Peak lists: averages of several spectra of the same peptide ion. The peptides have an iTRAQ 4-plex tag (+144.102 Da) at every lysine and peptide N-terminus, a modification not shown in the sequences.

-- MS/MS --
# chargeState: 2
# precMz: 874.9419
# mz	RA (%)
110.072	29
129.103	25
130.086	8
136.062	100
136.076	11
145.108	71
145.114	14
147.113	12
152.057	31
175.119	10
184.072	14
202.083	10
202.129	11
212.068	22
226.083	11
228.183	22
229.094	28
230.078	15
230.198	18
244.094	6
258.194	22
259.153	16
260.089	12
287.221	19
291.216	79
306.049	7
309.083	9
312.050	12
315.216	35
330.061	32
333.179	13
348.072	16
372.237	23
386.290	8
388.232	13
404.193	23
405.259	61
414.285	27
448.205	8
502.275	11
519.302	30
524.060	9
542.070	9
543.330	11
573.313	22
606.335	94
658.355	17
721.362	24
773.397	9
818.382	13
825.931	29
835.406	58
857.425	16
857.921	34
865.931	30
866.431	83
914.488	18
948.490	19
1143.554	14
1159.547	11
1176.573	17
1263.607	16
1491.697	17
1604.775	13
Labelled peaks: 606.335 = y4; 866.431 = prec-NH3²⁺; 291.216 = y1; 145.108 = cleaved tag; 405.259 = y2; 835.406 = y6; 865.931 = prec-H2O²⁺; 519.302 = y3; 229.094 = int NN; 721.362 = y5; 372.237 = b2; 573.313 = b4; 258.194 = b1; 948.490 = y7; 230.198 = a1; 914.488 = b7; 1176.573 = y9; 1491.697 = y12; 1263.607 = y10; 230.078 = int ND; 184.072 = int NS-H2O; 1143.554 = b9; 388.232 = y2-NH3; 818.382 = y6-NH3; 502.275 = y3-NH3; 1159.547 = y9-NH3; 202.083 = int NS
Top hit: INNSNNINDSNNK
Estimated confidence: very high
Other possibilities: none found
Elemental formula: C64[13C]6H117N23[15N]2O27
Calculated mass: 1747.8693 Da
Matched intensity: 54%
Bonds covered: 11 of 12

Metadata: Organism: Plasmodium falciparum. The spectra were recorded with HCD fragmentation.